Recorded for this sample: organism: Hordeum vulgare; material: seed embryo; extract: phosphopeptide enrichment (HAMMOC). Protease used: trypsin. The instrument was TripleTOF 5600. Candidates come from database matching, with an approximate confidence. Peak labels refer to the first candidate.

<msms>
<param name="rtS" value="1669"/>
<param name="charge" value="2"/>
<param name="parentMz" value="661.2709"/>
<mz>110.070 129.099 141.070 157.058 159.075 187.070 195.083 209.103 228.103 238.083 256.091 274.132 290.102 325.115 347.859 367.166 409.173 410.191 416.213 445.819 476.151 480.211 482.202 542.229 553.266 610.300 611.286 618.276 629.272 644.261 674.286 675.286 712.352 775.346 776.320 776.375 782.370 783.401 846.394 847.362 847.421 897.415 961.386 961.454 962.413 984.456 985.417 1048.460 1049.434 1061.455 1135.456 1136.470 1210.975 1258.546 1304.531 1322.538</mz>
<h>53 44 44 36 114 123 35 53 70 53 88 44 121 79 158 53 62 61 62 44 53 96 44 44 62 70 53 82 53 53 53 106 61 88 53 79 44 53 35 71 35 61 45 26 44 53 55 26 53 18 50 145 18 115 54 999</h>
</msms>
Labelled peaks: 409.17 [y3] | 480.21 [y4] | 674.29 [y6] | 775.35 [y7] | 961.39 [y9] | 1135.46 [y11] | 187.07 [b2] | 476.15 [b5] | 416.21 [y4-64] | 553.27 [y5-64] | 782.37 [y8-64] | 256.09 [b3-18] | 159.08 [a2] | 110.07 [imm H]
Assignment: DASSDATGHAM[+15.9949]DK, secure, 99%
Elemental formula: C50H80N16O24S
Theoretical neutral mass: 1320.5252 Da
Intensity explained: 22%
Bond coverage: 7 of 12
Order not shown by the fragments: D1-A2, G8-H9, M11-K13